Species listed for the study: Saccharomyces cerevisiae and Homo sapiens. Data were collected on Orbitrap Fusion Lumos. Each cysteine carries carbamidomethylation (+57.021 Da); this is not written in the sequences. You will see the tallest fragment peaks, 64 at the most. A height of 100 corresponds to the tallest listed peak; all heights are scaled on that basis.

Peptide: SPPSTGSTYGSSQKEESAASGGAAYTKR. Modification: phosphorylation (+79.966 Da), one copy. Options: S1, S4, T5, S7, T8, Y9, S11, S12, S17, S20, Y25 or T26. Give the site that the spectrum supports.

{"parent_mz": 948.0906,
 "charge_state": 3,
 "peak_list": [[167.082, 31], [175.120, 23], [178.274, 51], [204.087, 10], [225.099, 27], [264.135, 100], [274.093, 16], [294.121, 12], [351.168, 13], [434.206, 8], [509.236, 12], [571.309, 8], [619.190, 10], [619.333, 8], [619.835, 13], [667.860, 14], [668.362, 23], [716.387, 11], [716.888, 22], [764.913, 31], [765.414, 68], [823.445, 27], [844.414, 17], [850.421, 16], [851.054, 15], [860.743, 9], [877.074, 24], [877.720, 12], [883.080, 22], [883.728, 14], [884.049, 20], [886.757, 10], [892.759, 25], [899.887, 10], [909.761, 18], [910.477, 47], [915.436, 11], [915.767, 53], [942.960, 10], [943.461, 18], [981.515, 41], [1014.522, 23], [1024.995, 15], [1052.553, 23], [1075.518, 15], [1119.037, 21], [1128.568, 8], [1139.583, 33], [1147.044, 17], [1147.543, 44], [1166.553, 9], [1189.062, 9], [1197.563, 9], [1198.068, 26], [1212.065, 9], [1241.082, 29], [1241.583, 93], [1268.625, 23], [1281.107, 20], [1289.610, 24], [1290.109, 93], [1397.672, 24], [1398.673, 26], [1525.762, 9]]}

Modification site S1, peptide S(+79.97)PPSTGSTYGSSQKEESAASGGAAYTKR. Checked against y25^2 at 1241.082 and y26^2 at 1289.610: S1 fits, no fit for S4. y24^2 at 1197.563, y25^2 at 1241.082 and y26^2 at 1289.610 can be explained by S1 but not by T5. The ion evidence from y23^2 at 1147.044, y25^2 at 1241.082 and y26^2 at 1289.610 matches a modified S1 and not a modification on S7.

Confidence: almost certain
Assignments: 167.082 = b2-H3PO4, 175.120 = y1, 264.135 = b3-H3PO4, 351.168 = b4-H3PO4, 509.236 = b6-H3PO4, 823.445 = y8, 910.477 = y9, 915.436 = precursor-H3PO4^3, 942.960 = y19^2, 943.461 = y19^2 iso1, 981.515 = y10, 1052.553 = y11, 1139.583 = y12, 1147.044 = y23^2, 1147.543 = y23^2 iso1, 1189.062 = y24-NH3^2, 1197.563 = y24^2, 1241.082 = y25^2, 1268.625 = y13, 1281.107 = y26-NH3^2, 1289.610 = y26^2, 1397.672 = y14, 1398.673 = y14 iso1, 1525.762 = y15